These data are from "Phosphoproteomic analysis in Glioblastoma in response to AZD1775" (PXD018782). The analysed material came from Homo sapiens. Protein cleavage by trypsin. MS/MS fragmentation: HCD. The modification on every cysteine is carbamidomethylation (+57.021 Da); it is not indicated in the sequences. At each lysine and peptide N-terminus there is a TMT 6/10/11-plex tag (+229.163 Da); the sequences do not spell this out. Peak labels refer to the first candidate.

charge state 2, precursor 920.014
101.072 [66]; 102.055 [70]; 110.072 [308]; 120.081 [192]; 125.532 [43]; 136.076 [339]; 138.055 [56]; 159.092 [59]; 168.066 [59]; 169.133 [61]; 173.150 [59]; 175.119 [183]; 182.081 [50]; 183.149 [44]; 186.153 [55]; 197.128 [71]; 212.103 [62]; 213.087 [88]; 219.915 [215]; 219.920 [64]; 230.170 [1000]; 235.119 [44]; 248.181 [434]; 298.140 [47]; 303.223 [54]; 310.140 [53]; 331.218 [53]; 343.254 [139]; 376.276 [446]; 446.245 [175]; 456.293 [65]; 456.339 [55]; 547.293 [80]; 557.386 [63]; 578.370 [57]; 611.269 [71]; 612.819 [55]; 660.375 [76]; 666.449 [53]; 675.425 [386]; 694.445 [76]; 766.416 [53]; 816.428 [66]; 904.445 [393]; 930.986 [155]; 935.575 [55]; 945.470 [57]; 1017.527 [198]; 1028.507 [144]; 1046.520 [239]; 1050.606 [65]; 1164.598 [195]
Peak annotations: 102.055 Imm-E, 120.081 Imm-F, 230.170 whole tag, 303.223 a1, 331.218 b1, 376.276 y1, 446.245 b2, 547.293 b3, 578.370 y3, 660.375 b4, 675.425 y4, 904.445 b6, 935.575 y6, 1017.527 b7, 1050.606 y7, 1164.598 b8
Peptide matches: {"TDTLEDLFPTTK": "99%"}
Modifications: only the fixed ones | Molecular formula: C77[13C]8H137N15[15N]2O27 | Bond coverage: 10 of 11 | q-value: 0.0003 | Species: Homo sapiens | Measured neutral mass: 1838.013 Da